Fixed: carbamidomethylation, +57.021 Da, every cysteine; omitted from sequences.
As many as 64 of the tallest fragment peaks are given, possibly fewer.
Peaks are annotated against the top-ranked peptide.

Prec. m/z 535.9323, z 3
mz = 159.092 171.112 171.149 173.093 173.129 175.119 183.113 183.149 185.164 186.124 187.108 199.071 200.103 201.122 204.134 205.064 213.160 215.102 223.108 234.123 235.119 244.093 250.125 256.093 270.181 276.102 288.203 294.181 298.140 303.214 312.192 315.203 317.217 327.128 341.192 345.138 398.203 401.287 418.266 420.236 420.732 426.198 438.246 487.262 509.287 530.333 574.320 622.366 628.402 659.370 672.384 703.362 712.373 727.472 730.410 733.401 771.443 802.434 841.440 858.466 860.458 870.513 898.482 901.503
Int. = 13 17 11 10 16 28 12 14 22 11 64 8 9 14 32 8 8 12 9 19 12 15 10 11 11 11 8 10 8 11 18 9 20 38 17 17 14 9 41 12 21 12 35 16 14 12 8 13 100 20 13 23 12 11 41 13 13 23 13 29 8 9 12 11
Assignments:
204.13 → y2
341.19 → y3
438.25 → y4
509.29 → y5
622.37 → y6
186.12 → y2-H2O
187.11 → y2-NH3
420.24 → y4-H2O
733.40 → y7-NH3
234.12 → a2
Peptide candidates:
#1 NFM(ox)GAYGVQLAPHGK 90%
Chemical formula: C72H108N20O20S
Precursor mass error: -1.2 ppm
Likely co-fragmented peptide: DVQAEEILR [z=2] - y1 175.12, b2 215.10, y2 288.20, y3 401.29, y4 530.33, y5 659.37, y6 730.41, y7 858.47

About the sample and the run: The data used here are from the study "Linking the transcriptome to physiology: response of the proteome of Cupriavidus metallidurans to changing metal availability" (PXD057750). Sample organism: Cupriavidus metallidurans CH34. Experimental condition: medium: Tris-buffered mineral salt medium with sodium gluconate. Cleaved with trypsin. Run on Orbitrap Exploris 480, fragmented with HCD.